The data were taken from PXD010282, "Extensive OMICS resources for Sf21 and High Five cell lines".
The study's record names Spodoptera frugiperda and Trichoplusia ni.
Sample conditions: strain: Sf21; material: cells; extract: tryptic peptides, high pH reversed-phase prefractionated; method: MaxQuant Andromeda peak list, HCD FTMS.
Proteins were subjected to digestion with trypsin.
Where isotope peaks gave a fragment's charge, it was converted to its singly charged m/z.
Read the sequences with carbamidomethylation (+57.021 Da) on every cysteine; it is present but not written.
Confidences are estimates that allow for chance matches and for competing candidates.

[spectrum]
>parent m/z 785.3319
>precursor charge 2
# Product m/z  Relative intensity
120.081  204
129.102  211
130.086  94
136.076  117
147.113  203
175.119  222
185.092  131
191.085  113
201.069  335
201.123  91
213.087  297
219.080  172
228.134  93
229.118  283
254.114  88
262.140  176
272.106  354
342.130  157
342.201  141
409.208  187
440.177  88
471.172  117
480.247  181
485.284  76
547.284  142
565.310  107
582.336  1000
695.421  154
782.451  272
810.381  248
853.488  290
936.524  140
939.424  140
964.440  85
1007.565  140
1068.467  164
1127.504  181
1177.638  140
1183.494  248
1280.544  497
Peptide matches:
1. MSAPDEEGCLAFDK (99%)
Modified residues: only the fixed ones; Molecular formula: C65H100N16O25S2; Precursor mass error: +0.4 ppm; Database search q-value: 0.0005; Precursor neutral mass: 1568.649 Da; Order not shown by the fragments: M1-S2, G8-L10
Peak annotations: F immonium at 120.081, y1-H2O at 129.102, y1-NH3 at 130.086, y1 at 147.113, internal-PD-CO at 185.092, a2 at 191.085, b2-H2O at 201.069, internal-PD at 213.087, b2 at 219.080, y2 at 262.140, b3-H2O at 272.106, internal-PDE at 342.130, y3 at 409.208, internal-PDEE at 471.172, y4 at 480.247, y7 at 810.381, y8 at 939.424, y9 at 1068.467, y10 at 1183.494, y11 at 1280.544